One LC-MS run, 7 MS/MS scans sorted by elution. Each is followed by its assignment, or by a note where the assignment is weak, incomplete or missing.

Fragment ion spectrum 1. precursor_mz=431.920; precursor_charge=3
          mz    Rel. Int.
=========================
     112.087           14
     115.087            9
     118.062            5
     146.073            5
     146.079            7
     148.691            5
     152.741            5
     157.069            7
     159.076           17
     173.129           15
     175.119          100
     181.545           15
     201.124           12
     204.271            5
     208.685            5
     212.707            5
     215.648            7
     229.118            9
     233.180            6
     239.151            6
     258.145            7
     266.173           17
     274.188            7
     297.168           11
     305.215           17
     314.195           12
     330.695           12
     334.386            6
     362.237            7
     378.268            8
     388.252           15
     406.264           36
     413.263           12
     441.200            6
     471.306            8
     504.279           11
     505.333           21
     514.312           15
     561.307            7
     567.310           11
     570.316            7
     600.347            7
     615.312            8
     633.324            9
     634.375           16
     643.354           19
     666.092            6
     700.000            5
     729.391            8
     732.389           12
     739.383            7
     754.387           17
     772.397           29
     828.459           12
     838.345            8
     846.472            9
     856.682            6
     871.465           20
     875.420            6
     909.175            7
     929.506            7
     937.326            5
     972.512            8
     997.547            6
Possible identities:
1) [TMTpro]-TVEETVRR [90%]
Modifications: a TMTpro tag on the N-terminus | Protein: Threonine--tRNA ligase 1, cytoplasmic (Tars1, Q9D0R2) | Stretches of unproven order: V6-R7
Assignments: {"175.119": "y1", "215.648": "y3++", "266.173": "y4++", "330.695": "y5++", "406.264": "b1", "505.333": "b2", "634.375": "b3", "314.195": "y2-NH3", "413.263": "y3-NH3", "514.312": "y4-NH3", "643.354": "y5-NH3", "772.397": "y6-NH3", "871.465": "y7-NH3", "378.268": "a1", "173.129": "internal TV-CO", "201.124": "internal TV", "229.118": "internal VE", "112.087": "Imm-R-NH3", "305.215": "tag ion"}

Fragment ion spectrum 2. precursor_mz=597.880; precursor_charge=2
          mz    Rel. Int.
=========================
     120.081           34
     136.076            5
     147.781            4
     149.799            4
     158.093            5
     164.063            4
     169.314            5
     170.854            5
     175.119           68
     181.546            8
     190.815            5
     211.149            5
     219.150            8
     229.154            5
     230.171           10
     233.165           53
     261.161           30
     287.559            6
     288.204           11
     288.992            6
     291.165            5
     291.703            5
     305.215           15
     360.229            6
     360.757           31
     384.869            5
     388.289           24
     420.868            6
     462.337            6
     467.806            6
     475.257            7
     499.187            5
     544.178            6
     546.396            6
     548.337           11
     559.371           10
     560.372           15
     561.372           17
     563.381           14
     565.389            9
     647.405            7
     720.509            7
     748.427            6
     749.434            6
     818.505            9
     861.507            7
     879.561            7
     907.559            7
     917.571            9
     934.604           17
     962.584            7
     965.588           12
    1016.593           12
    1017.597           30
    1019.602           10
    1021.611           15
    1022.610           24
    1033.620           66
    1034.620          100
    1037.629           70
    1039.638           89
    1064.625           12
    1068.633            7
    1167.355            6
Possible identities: no peptide assigned

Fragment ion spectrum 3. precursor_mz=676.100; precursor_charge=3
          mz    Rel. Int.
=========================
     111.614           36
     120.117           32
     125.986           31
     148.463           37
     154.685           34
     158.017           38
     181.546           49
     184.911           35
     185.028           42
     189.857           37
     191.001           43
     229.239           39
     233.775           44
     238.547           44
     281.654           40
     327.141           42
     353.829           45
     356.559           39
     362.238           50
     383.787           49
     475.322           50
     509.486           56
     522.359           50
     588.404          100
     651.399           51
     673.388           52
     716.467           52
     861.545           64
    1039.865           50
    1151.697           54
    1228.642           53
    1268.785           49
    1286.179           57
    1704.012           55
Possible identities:
1) [TMTpro]-GLIQAGK[TMTpro]VEAK[TMTpro] [90%]
Modifications: a TMTpro tag on the N-terminus, a TMTpro tag on K7 and a TMTpro tag on K11 | Protein: Pyrroline-5-carboxylate reductase 3 (Pycr3, Q9DCC4) | Stretches of unproven order: A5-V8, A10-K11
Assignments: {"522.359": "y2", "651.399": "y3", "362.238": "b1", "475.322": "b2", "588.404": "b3", "716.467": "b4"}

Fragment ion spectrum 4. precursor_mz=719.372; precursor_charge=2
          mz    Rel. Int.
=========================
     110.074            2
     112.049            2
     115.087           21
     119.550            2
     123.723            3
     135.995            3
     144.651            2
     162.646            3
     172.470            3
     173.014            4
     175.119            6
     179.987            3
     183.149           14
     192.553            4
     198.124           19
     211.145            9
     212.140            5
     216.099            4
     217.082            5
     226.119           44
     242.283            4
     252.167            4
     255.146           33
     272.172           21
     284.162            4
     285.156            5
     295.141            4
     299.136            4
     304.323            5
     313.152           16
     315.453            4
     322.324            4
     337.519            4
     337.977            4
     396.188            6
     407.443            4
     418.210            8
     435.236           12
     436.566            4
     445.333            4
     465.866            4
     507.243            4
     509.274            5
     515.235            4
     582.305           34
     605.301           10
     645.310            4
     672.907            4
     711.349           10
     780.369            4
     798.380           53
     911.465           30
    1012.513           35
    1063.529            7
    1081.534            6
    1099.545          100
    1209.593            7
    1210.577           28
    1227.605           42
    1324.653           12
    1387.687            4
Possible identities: no peptide assigned

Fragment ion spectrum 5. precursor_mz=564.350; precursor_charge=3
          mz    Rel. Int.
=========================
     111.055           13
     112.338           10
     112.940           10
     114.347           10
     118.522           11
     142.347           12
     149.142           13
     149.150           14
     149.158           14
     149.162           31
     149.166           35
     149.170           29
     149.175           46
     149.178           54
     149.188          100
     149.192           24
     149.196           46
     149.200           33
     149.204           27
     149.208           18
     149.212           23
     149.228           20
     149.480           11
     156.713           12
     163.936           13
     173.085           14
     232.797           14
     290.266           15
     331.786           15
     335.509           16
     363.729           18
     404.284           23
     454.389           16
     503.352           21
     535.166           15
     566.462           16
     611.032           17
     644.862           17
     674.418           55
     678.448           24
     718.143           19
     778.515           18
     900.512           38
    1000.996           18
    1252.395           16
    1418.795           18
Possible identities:
1) [TMTpro]-VVNGPEILNK[TMTpro] [70%]
Assignments: {"678.448": "y3", "404.284": "b1", "503.352": "b2", "674.418": "b4", "900.512": "b6"}

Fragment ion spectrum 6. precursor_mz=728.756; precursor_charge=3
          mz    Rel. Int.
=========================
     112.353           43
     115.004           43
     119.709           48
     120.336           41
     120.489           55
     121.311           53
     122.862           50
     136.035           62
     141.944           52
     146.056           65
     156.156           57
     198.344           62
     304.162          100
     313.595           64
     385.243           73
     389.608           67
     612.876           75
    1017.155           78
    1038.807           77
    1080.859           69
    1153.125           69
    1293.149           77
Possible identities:
1) [TMTpro]-SAISK[TMTpro]EIFAPLDER [60%]
Assignments: {"304.162": "y2", "612.876": "b6++"}

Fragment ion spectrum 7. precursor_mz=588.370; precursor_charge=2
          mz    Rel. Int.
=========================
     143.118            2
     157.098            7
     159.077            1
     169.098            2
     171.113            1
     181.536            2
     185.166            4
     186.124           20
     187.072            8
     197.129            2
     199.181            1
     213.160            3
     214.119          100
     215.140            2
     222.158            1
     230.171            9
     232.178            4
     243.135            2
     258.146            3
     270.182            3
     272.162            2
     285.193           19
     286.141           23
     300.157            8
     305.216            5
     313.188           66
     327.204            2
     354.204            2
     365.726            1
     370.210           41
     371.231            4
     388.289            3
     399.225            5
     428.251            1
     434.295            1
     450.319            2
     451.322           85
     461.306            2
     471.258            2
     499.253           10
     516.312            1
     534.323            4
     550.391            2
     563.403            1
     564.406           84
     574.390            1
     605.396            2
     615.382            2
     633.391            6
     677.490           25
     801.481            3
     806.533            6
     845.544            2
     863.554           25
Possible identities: no confident match

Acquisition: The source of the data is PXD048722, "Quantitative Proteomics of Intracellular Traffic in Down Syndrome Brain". The material is from Mus musculus. Cortex synaptic (Triton-insoluble) fraction; urea/thiourea extraction, barocycler trypsin digestion, TMTpro 16plex labelling, high-pH reversed-phase fractionation with concatenation; nanoLC C18 on Orbitrap Eclipse with FAIMS (CV -45/-60/-75), HCD MS2. Experimental condition: strain: Ts65Dn x B6C3F1 offspring; material: cerebral cortex synaptic fraction; extract: Triton-insoluble synaptic fraction. The proteins were cleaved with trypsin.